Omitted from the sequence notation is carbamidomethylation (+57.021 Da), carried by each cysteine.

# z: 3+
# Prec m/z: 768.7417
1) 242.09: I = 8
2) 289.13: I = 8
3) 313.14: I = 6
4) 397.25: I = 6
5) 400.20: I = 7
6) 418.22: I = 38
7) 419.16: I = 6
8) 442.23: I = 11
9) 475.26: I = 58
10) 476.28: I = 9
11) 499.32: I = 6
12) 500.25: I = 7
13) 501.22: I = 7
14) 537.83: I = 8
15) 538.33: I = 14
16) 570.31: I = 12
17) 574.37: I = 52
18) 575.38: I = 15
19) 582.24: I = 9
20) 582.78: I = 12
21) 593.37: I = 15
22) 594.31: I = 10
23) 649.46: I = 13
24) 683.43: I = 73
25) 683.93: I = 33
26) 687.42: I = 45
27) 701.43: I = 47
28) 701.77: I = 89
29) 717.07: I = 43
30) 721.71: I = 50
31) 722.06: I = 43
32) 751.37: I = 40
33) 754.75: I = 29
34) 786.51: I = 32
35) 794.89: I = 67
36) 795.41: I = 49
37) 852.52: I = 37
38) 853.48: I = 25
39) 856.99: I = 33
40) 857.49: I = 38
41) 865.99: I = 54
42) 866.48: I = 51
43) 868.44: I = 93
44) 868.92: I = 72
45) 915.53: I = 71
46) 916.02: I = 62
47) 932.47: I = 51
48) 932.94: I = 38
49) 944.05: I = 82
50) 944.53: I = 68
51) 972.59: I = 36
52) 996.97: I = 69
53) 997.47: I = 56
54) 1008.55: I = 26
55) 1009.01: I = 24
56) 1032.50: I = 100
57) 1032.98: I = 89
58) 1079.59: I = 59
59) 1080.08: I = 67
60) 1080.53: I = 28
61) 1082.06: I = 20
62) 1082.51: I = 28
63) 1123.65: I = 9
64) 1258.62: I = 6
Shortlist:
* RTTPSIVAFTEEGEVLVGEAAK (confidence 90%)
Modifications: none; Monoisotopic mass: 2303.2009 Da; Error: +1.0 ppm; Backbone bonds with an ion: 10 of 21; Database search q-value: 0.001; Neutral mass: 2303.203 Da; Order not fixed by the main ion series: R1-T10
Assignments: 289.13 (y3); 400.20 (y4-H2O); 418.22 (y4); 419.16 (y4+i); 475.26 (y5); 476.28 (y5+i); 537.83 (b10^2); 574.37 (y6); 575.38 (y6+i); 593.37 (b11-H2O^2); 687.42 (y7); 786.51 (y8); 865.99 (b16^2); 915.53 (y9); 944.05 (b18^2); 972.59 (y10); 1008.55 (b19^2); 1079.59 (b21^2)

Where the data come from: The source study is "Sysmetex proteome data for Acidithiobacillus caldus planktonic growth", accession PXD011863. Sample from Acidithiobacillus caldus. Sample conditions: material: planktonic cells. Digestion of the proteins employed trypsin. The data come from LTQ Orbitrap Elite. Expect fragment mass errors of up to 0.5 m/z.